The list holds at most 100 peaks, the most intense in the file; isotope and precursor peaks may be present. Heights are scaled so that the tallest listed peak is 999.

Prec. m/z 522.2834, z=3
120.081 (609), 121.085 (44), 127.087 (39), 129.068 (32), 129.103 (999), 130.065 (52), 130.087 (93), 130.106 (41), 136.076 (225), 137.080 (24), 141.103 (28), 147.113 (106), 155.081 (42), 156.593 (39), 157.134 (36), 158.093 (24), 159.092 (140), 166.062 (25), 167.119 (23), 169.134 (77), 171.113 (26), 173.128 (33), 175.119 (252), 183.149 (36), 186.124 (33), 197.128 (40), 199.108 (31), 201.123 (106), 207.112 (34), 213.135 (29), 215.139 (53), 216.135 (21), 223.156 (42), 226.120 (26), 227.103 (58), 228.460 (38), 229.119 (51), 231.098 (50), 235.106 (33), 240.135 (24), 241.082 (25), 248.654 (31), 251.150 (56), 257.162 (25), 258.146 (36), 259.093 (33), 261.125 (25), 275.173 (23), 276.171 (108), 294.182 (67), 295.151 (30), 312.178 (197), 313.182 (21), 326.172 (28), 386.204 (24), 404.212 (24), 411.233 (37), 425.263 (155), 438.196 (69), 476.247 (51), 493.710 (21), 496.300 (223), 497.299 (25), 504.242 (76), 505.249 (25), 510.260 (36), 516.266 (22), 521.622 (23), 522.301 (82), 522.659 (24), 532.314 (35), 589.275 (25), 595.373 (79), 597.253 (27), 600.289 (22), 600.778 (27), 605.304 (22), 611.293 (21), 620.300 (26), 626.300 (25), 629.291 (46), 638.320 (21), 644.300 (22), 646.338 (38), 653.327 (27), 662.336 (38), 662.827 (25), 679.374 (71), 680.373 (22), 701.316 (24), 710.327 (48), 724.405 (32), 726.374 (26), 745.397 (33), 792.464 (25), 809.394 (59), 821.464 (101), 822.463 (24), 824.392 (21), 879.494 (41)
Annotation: y1 147.11, y2 275.17, y3 404.21, y4 532.31, y5 679.37, y6 792.46, y7 879.49, y10 2+ 662.34, y11 2+ 726.37, y1-H2O 129.10, y1-NH3 130.09, y2-H2O 257.16, y2-NH3 258.15, y3-H2O 386.20, y10-H2O 2+ 653.33, immonium F 120.08, immonium W 159.09, immonium F iso1 121.09, y1-H2O iso1 130.11, y5 iso1 680.37
Best match: LKEEWSLFKEQK (very high, 99%)
Modifications: none | Formula: C73H113N17O21 | Theoretical neutral mass: 1563.8297 Da | Error: -0.8 ppm | Source protein: Afadin- and alpha-actinin-binding protein (SSX2IP, Q9Y2D8) | Location: 432-443 | Protein's organism: Homo sapiens | Residues whose order the peaks leave open: E3-W5

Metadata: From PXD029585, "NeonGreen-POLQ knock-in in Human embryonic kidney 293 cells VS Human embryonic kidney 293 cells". Species: Homo sapiens. Sample conditions: strain: HEK-293T; material: nuclear extract; extract: mNeonGreen-Trap immunoprecipitation. Enzymatic digestion was performed using trypsin. The mass spectrometer used was Orbitrap Exploris 480, with HCD as the fragmentation method.